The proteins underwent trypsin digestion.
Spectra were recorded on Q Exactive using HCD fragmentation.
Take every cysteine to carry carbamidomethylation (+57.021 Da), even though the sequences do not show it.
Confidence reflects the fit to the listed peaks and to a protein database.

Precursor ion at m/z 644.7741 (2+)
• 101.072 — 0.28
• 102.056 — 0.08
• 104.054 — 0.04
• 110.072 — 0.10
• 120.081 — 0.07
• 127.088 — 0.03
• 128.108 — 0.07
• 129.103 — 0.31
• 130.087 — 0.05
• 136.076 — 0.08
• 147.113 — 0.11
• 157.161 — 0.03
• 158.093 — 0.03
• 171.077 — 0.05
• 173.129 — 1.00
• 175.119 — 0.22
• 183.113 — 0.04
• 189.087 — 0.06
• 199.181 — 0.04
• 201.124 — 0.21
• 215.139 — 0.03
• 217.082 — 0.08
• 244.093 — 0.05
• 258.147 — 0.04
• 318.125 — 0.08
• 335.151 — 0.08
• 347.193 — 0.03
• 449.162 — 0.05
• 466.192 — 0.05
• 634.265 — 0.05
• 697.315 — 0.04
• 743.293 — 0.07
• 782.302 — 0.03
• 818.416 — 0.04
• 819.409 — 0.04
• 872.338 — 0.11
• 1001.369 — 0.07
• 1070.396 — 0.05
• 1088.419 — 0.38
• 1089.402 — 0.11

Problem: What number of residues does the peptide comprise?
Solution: It contains 10 residues.

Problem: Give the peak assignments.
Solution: 175.119 -> y1 | 335.151 -> y2 | 466.192 -> y3 | 743.293 -> y5 | 872.338 -> y6 | 1001.369 -> y7 | 1088.419 -> y8 | 201.124 -> b2 | 158.093 -> y1-17 | 318.125 -> y2-17 | 449.162 -> y3-17 | 1070.396 -> y8-18 | 183.113 -> b2-18 | 173.129 -> a2 | 189.087 -> int(SE-28) | 217.082 -> int(SE) | 244.093 -> int(EN) | 102.056 -> imm E | 104.054 -> imm M | 136.076 -> imm Y

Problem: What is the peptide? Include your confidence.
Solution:
1. TVSEENYMCR (99%)